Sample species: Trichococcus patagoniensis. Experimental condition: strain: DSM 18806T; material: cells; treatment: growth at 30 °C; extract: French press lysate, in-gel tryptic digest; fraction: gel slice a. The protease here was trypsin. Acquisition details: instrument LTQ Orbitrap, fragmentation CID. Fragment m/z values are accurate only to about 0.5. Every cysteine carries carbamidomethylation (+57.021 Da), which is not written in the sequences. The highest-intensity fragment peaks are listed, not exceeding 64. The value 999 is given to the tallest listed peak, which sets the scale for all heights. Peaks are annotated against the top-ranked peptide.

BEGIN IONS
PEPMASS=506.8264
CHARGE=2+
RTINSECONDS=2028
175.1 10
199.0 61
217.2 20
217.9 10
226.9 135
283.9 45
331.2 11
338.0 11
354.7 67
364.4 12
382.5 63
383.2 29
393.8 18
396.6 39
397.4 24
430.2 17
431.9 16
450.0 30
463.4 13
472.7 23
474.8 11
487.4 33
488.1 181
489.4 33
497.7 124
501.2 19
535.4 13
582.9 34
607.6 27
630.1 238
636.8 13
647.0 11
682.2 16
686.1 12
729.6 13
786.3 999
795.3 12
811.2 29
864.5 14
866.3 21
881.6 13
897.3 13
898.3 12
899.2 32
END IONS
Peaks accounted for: 630.1 (y6+), 786.3 (y8+ +GV), 899.2 (y9+ +L), 450.0 (y9++), 226.9 (b2+ +LL), 283.9 (b3+ +G), 383.2 (b4+ +V), 866.3 (b9+), 199.0 (a2+), 497.7 (precursor-H2O++)
Candidate: LLGVEAVIAK 99%
Modifications: none | Chemical formula: C47H85N11O13 | Theoretical neutral mass: 1011.6328 Da | Precursor mass error: +5.3 ppm | Intensity explained: 67% | Bonds covered: 5 of 9 | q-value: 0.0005 | Protein: Aconitate hydratase (C8U37_101223, A0A2T5IRD3) | Residues: 796-805 | Measured neutral mass: 1011.638 Da | Order not shown by the fragments: E5-A9